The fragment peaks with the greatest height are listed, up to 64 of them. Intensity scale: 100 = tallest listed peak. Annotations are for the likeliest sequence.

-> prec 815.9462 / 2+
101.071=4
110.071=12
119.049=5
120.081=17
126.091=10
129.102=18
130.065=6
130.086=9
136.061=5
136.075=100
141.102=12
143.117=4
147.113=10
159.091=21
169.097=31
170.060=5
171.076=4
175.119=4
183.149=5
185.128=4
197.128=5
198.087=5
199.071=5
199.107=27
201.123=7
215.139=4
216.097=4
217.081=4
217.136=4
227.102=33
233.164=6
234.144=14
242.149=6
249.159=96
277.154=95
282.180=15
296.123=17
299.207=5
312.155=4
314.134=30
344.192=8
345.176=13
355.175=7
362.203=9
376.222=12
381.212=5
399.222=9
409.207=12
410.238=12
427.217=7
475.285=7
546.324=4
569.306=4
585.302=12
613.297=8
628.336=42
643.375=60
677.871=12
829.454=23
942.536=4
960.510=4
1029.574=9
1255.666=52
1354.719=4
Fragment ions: y(1) at 147.113, y(2) at 234.144, y(3) at 362.203, y(4) at 475.285, y(5) at 546.324, y(6) at 643.375, y(7) at 829.454, y(8) at 942.536, y(9) at 1029.574, y(11) at 1255.666, y(11)^2 at 628.336, y(12)^2 at 677.871, b(2) at 277.154, b(3) at 376.222, y(1)-H2O at 129.102, y(1)-NH3 at 130.086, y(3)-H2O at 344.192, y(3)-NH3 at 345.176, a(2) at 249.159, int. PA-CO at 141.102, int. PA at 169.097, int. AL at 185.128, int. VP at 197.128, int. QS-H2O at 198.087, int. ES-H2O at 199.071, int. PE-CO at 199.107, int. SL at 201.123, int. QS at 216.097, int. ES at 217.081, int. PE at 227.102, int. LQ at 242.149, int. PAL at 282.180, int. PES-H2O at 296.123, int. PES at 314.134, int. WPA at 355.175, int. PALQ at 410.238, int. PESL at 427.217, int. PESLW at 613.297, Imm-Q at 101.071, Imm-Y at 136.075, Imm-W at 159.091
Likeliest peptide: IYVPESLWPALQSK, very high, 99%
Modified residues: none
Mass error: +0.7 ppm
Matched intensity: 85%
From protein: Multifunctional fusion protein (Bma-alh-6, A0A0J9Y7J2)
Measured neutral mass: 1629.878 Da

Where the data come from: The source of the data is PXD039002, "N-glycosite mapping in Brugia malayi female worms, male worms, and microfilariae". Species of origin: Brugia malayi. Sample conditions: material: microfilariae; time: microfilariae; treatment: PNGase F deglycosylation in 18O water; extract: total tryptic peptides (no enrichment). Enzyme used for proteolysis: trypsin. Instrument: Q Exactive; fragmentation: HCD.